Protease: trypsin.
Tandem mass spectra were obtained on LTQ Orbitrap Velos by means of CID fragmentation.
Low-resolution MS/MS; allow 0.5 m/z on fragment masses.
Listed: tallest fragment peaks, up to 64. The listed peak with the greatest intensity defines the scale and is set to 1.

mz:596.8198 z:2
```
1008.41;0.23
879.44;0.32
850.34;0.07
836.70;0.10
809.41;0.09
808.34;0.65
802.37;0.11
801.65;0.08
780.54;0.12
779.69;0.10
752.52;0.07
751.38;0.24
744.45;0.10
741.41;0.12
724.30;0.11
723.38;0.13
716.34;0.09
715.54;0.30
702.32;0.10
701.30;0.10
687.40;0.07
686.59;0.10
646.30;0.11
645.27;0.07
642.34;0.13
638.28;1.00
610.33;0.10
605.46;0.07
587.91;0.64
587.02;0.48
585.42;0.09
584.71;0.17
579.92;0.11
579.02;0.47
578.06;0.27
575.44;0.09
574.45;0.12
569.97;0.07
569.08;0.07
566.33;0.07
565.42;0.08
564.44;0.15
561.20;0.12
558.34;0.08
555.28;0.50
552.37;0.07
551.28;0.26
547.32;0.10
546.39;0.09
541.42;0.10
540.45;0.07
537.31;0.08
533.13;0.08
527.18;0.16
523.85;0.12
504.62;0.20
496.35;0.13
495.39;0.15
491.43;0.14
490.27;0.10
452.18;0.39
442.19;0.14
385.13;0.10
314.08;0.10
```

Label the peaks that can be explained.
[(638.28, "y5"), (751.38, "y6"), (808.34, "y7"), (879.44, "y8"), (540.45, "y10++"), (314.08, "b3"), (385.13, "b4"), (442.19, "b5"), (555.28, "b6"), (702.32, "b7"), (537.31, "b6-H2O"), (587.91, "prec-H2O++"), (752.52, "y6 isotope"), (809.41, "y7 isotope")]

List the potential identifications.
1. ISLAGLFDSNR (prob. 0.99)

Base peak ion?
At m/z 638.28 the ion is y5, which denotes the last 5 residues (FDSNR), charge 1+.

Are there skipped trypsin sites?
No site was missed.